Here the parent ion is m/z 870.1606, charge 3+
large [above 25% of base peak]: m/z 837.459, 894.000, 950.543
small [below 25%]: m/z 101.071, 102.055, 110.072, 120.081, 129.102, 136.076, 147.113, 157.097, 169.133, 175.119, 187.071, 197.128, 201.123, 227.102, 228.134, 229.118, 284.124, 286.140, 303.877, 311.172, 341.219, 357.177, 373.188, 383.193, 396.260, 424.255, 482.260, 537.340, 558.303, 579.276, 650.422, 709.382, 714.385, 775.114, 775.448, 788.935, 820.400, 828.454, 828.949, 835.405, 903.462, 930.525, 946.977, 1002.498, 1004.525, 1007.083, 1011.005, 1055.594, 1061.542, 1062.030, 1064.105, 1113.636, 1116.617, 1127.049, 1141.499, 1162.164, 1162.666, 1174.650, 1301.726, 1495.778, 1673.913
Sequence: VGEPVNLLIPFQGKPRPQVTW[Trp->Kynurenin]TK (more likely than not)
Matched peaks:
- 101.071: immonium Q
- 102.055: immonium E
- 120.081: immonium F
- 129.102: a2
- 147.113: y1
- 157.097: b2
- 169.133: internal-PV-CO
- 187.071: internal-GE
- 197.128: internal-PV
- 201.123: internal-VT
- 227.102: internal-EP
- 228.134: internal-NL
- 284.124: internal-GEP
- 286.140: b3
- 311.172: internal-PVN
- 341.219: internal-NLL
- 373.188: internal-PFQ
- 383.193: b4
- 424.255: internal-PVNL
- 482.260: b5
- 537.340: internal-PVNLL
- 558.303: internal-PFQGK
- 579.276: b6-NH3
- 650.422: internal-PVNLLI
- 709.382: b7
- 775.114: y20+++
- 775.448: y20+++ isotope
- 788.935: y13++
- 828.454: y14-H2O++
- 828.949: y14-NH3++
- 837.459: y14++
- 894.000: y15++
- 950.543: y16++
- 1007.083: y17++
- 1055.594: y18-NH3++
- 1064.105: y18++
- 1113.636: y19++
- 1116.617: y9
- 1162.164: y20++
- 1162.666: y20++ isotope
- 1301.726: y11
- 1673.913: y14

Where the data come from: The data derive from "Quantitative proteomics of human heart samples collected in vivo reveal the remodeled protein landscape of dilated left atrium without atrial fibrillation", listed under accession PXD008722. The sample was prepared from Homo sapiens. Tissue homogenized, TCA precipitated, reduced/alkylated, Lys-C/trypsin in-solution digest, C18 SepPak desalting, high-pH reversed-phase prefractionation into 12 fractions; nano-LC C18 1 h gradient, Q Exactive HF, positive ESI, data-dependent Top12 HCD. Recorded for this sample: material: right atrium biopsy; clinical group: mitral valve regurgitation; fraction: 7. The digesting enzyme was trypsin. Precursors were fragmented using HCD.